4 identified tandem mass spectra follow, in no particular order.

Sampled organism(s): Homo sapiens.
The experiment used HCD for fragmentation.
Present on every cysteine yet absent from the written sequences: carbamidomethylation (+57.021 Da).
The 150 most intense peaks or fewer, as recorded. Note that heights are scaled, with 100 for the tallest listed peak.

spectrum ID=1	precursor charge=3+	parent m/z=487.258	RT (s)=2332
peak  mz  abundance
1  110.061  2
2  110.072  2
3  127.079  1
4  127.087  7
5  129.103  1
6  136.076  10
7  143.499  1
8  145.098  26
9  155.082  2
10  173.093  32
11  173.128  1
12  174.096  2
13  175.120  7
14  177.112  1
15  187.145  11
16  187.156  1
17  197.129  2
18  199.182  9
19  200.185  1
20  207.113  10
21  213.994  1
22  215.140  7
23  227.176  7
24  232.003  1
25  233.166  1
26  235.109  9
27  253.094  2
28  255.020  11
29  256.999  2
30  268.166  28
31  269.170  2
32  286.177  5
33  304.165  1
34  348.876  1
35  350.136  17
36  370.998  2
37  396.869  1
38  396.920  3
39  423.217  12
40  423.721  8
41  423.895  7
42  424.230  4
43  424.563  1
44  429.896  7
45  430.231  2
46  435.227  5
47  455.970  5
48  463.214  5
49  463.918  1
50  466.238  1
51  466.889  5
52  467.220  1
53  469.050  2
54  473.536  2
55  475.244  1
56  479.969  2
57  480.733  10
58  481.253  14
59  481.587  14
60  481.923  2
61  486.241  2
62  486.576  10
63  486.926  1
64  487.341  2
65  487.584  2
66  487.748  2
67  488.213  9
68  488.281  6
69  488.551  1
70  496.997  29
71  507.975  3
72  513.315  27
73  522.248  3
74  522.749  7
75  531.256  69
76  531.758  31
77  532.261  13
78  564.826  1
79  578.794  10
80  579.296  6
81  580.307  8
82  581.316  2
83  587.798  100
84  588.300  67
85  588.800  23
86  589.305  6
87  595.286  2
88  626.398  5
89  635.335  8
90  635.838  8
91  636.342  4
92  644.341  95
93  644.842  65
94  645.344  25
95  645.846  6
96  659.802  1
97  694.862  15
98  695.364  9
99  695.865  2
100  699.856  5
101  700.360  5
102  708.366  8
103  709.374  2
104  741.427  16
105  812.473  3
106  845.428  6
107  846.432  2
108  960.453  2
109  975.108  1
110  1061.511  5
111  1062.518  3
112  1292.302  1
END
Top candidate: ATILTDHQYLER
Reliability: 0.99
From protein: Protection of telomeres protein 1 (POT1, Q9NUX5)
Neutral mass: 1458.752 Da
Order not fixed by the main ion series: Y9-L10
Ions assigned:
immonium H: 110.072
immonium Y: 136.076
a2: 145.098
b2-H2O: 155.082
b2: 173.093
b2 13C: 174.096
y1: 175.120
int TI-CO: 187.145
int TI-H2O: 197.129
int IL-CO: 199.182
int IL-CO 13C: 200.185
int TI: 215.140
int IL: 227.176
int DH: 253.094
b3-H2O: 268.166
b3-H2O 13C: 269.170
b3: 286.177
y2: 304.165
y6^2: 423.217
y6^2 13C: 423.721
y10^3: 429.896
y10^3 13C: 430.231
y7^2: 480.733
parent-H2O^3: 481.253
parent-H2O^3 13C: 481.587
parent-H2O^3 13C2: 481.923
y8-H2O^2: 522.248
y8-NH3^2: 522.749
y8^2: 531.256
y8^2 13C: 531.758
y8^2 13C2: 532.261
y4: 580.307
y9^2: 587.798
y9^2 13C: 588.300
y9^2 13C2: 588.800
y9^2 13C3: 589.305
y10-H2O^2: 635.335
y10-H2O^2 13C: 635.838
y10-H2O^2 13C2: 636.342
y10^2: 644.341
y10^2 13C: 644.842
y10^2 13C2: 645.344
y10^2 13C3: 645.846
y11^2: 694.862
y11^2 13C: 695.364
y11^2 13C2: 695.865
y5: 708.366
y5 13C: 709.374
y6: 845.428
y6 13C: 846.432
y7: 960.453
y8: 1061.511
y8 13C: 1062.518

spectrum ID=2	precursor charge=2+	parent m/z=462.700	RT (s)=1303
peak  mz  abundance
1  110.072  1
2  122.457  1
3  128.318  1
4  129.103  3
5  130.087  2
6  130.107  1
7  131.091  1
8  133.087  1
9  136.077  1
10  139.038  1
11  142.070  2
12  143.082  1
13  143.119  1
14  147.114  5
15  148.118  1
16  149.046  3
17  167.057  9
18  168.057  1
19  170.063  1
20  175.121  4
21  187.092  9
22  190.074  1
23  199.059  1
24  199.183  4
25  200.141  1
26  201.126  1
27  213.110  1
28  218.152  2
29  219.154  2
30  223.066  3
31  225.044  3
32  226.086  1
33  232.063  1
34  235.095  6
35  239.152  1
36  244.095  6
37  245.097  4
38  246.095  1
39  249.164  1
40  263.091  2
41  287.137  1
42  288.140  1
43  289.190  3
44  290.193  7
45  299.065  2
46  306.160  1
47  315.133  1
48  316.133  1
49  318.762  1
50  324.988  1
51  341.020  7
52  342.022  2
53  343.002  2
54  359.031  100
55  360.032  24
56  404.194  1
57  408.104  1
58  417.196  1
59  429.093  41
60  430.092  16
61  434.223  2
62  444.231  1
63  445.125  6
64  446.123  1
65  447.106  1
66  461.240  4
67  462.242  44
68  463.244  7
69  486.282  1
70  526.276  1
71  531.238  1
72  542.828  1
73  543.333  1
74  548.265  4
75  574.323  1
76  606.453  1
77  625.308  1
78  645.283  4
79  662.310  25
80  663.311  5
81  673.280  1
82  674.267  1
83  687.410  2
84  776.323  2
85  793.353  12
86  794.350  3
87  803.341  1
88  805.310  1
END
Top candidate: MMNNQMR
Reliability: 0.99
From protein: Complement C2 (C2, P06681)
Neutral mass: 923.385 Da
Order not fixed by the main ion series: none
Ions assigned:
y1: 175.121
a2: 235.095
b2: 263.091
y2: 306.160
y3-NH3: 417.196
y3: 434.223
y4-NH3: 531.238
y4: 548.265
y5-NH3: 645.283
y5: 662.310
y5 13C: 663.311
y6-NH3: 776.323
y6: 793.353
y6 13C: 794.350

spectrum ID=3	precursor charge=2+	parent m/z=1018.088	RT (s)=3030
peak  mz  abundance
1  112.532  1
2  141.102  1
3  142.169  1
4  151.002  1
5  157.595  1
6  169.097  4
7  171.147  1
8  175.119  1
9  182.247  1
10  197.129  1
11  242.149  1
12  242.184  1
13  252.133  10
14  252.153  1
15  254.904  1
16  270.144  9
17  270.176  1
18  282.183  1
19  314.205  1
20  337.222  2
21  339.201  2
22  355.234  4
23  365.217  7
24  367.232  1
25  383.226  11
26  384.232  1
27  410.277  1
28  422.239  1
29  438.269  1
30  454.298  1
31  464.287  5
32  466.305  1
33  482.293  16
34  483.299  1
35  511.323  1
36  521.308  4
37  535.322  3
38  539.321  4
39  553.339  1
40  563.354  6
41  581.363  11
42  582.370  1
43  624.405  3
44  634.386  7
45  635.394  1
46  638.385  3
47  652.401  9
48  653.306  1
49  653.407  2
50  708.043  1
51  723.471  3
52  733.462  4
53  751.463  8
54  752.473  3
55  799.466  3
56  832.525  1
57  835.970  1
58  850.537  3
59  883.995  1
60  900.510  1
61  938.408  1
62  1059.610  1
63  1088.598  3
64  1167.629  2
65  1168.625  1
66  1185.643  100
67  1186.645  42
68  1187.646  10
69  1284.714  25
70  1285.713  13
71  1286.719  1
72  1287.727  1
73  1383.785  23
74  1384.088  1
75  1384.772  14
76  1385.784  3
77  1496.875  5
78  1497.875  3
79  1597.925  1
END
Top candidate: LGVPATIVVPSTTPALTIER
Reliability: 0.90
From protein: L-serine dehydratase/L-threonine deaminase (SDS, P20132)
Neutral mass: 2034.161 Da
Order not fixed by the main ion series: L1-V3, S11-T12, P14-E19
Ions assigned:
int PA-CO: 141.102
int PA: 169.097
y1: 175.119
int VP: 197.129
a3: 242.184
int PAT-H2O: 252.133
int PAT: 270.144
b3: 270.176
int TIV: 314.205
b4: 367.232
int PATI: 383.226
int PATI 13C: 384.232
a5: 410.277
b5: 438.269
int PATIV: 482.293
int PATIV 13C: 483.299
a6: 511.323
b6-H2O: 521.308
b6: 539.321
int PATIVV: 581.363
int PATIVV 13C: 582.370
a7: 624.405
b7-H2O: 634.386
b7-H2O 13C: 635.394
b7: 652.401
b7 13C: 653.407
a8: 723.471
b8-H2O: 733.462
b8: 751.463
b8 13C: 752.473
y7: 799.466
b9-H2O: 832.525
b9: 850.537
y8: 900.510
y10: 1088.598
y11-H2O: 1167.629
y11-H2O 13C: 1168.625
y11: 1185.643
y11 13C: 1186.645
y11 13C2: 1187.646
y12: 1284.714
y12 13C: 1285.713
y12 13C2: 1286.719
y12 13C3: 1287.727
y13: 1383.785
y14: 1496.875
y14 13C: 1497.875
y15: 1597.925

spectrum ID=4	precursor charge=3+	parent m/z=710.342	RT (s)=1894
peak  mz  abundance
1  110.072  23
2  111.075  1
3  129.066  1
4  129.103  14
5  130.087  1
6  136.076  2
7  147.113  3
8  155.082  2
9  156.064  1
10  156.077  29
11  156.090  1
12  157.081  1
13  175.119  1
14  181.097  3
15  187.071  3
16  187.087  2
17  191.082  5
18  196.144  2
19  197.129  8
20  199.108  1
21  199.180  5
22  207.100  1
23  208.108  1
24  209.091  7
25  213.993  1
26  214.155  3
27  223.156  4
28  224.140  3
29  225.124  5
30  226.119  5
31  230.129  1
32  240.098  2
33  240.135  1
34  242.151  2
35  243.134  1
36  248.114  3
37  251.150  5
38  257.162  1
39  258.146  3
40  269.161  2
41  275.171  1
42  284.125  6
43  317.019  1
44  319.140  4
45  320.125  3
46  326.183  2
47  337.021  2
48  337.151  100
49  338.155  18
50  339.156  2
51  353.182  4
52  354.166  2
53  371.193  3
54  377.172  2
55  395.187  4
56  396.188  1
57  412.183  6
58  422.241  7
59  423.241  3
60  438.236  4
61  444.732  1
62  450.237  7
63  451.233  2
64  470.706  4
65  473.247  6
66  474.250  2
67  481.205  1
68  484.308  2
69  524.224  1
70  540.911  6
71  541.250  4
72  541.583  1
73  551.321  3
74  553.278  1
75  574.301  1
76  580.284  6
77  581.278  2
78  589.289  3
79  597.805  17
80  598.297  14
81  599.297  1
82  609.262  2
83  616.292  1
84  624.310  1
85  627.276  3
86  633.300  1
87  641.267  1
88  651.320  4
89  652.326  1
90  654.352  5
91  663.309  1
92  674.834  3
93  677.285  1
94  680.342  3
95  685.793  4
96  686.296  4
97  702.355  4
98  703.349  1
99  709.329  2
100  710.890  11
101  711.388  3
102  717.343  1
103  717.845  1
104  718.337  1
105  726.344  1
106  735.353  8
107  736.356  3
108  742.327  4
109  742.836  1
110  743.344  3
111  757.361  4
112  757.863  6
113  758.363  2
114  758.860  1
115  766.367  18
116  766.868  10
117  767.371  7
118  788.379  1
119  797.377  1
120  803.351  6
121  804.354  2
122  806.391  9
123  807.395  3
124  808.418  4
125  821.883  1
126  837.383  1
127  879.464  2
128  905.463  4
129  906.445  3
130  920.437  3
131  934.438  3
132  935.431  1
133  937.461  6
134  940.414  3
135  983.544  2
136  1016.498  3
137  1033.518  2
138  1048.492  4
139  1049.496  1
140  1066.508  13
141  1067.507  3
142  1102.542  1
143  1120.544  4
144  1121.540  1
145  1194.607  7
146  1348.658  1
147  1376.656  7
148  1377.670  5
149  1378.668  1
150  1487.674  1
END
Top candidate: EPQLEPGEQSQVAHGTNGIH picked at isotope +1
Reliability: 0.90
From protein: Tumor necrosis factor receptor superfamily member 3 (LTBR, P36941)
Neutral mass: 2128.004 Da (M+1 peak)
Order not fixed by the main ion series: E1-E5, G7-Q9, G15-N17
Ions assigned:
immonium H: 110.072
immonium H 13C: 111.075
int PG: 155.082
y1: 156.077
y1 13C: 157.081
int GE: 187.071
a2: 199.108
b2-H2O: 209.091
int QL-CO: 214.155
int LE-H2O: 225.124
int PQ: 226.119
int QL: 242.151
int LE: 243.134
y2-H2O: 251.150
y2: 269.161
int EPG: 284.125
y3: 326.183
b3-H2O: 337.151
b3-H2O 13C: 338.155
b3-H2O 13C2: 339.156
int QLE-H2O: 353.182
int QLE: 371.193
y8-NH3^2: 395.187
int PGEQ: 412.183
b4-H2O: 450.237
y6-H2O: 580.284
y6: 598.297
y6 13C: 599.297
y12-NH3^2: 616.292
int PGEQSQ: 627.276
y7-H2O: 717.343
y14^2: 717.845
y7: 735.353
y7 13C: 736.356
y15^2: 766.367
y15^2 13C: 766.868
y15^2 13C2: 767.371
y8-H2O: 788.379
y8: 806.391
y8 13C: 807.395
y16-H2O^2: 821.883
y9: 905.463
y10-NH3: 1016.498
y10: 1033.518
y11-H2O: 1102.542
y11: 1120.544
y11 13C: 1121.540